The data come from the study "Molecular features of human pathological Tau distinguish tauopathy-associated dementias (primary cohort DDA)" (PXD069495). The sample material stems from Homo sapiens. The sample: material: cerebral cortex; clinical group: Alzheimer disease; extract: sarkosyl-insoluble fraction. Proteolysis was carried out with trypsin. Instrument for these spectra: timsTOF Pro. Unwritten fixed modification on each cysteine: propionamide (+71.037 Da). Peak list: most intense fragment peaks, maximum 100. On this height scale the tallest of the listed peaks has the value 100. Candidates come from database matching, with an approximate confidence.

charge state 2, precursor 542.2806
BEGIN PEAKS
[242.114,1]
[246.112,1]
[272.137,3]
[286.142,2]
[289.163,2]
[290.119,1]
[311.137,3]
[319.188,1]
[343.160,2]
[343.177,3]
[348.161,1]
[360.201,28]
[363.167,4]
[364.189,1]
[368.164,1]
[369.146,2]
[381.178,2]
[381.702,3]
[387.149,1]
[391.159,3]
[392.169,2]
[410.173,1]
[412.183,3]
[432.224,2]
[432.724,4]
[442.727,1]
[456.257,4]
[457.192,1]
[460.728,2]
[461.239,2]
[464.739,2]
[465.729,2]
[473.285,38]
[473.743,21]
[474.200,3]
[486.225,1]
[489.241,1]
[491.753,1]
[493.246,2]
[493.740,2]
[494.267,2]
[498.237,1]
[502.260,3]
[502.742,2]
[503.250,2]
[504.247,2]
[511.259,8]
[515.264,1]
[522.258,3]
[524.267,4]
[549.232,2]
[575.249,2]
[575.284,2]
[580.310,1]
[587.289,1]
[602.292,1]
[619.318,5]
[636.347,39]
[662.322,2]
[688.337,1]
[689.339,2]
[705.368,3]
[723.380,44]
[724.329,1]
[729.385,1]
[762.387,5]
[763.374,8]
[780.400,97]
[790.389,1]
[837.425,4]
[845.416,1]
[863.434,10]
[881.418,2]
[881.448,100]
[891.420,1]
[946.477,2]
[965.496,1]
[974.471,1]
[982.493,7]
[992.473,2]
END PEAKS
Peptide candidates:
#1 TTTGSYIANR, probability 0.99
Modifications: none; Elemental formula: C45H74N14O17; Calculated monoisotopic mass: 1082.5356 Da; Precursor error: +10.2 ppm; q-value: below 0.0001; Protein match: Proteasome subunit beta type-6 (PSMB6, P28072); Residues: 54-63; Species: Homo sapiens; Order not fixed by the main ion series: N9-R10
Labelled peaks: y_2-NH3 at 272.137 | b_3-H2O at 286.142 | y_2 at 289.163 | b_4-H2O at 343.160 | y_3-NH3 at 343.177 | y_3 at 360.201 | SYI internal at 364.189 | y_7-H2O++ at 381.702 | y_8-H2O++ at 432.224 | y_4-NH3 at 456.257 | y_4 at 473.285 | y_9++ at 491.753 | y_5-NH3 at 619.318 | y_5 at 636.347 | y_6-H2O at 705.368 | y_6 at 723.380 | y_7-H2O at 762.387 | y_7-NH3 at 763.374 | y_7 at 780.400 | y_8-H2O at 863.434 | y_8 at 881.448 | b_9-H2O at 891.420 | y_9 at 982.493